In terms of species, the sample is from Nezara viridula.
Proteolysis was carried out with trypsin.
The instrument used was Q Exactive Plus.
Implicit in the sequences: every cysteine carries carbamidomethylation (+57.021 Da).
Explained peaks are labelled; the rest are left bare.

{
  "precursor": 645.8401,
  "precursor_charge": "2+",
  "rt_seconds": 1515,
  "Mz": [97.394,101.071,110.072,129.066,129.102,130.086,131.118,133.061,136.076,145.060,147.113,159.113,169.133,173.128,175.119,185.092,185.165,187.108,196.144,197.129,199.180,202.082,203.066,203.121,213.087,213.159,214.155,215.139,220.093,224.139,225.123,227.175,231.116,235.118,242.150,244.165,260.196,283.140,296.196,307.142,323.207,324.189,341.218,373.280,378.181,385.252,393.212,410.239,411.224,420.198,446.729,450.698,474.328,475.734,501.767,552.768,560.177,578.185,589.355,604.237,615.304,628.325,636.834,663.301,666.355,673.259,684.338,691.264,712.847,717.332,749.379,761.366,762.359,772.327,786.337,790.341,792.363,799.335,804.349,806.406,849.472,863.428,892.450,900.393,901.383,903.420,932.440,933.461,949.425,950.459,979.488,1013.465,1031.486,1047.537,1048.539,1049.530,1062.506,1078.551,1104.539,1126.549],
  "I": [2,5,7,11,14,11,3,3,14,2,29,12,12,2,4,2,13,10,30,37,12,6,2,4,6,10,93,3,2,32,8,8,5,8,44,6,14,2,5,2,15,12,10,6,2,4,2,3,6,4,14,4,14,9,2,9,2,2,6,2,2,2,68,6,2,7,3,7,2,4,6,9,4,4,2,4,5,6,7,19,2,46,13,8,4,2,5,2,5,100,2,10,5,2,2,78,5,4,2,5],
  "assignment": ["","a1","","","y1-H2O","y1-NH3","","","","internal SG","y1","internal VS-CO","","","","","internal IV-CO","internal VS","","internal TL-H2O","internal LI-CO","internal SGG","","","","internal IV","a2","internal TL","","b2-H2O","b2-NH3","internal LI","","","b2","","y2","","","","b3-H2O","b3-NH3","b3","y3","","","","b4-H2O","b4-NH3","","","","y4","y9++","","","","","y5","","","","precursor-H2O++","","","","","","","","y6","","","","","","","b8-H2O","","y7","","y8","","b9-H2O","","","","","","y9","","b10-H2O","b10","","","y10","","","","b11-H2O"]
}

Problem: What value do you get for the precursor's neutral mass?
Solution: With 1.00728 as the proton mass, (m/z − 1.00728) × 2 = 1289.666 Da.

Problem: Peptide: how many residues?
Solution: 12 residues.

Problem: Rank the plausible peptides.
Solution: QIVSGGCDTLIK
Estimated confidence: 99%
Competing matches: nothing close

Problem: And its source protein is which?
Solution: Protein SEC13 homolog (NEZAVI_LOCUS11770, A0A9P0MUM3), residues 176 to 187.

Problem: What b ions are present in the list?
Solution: b2, b3 and b10.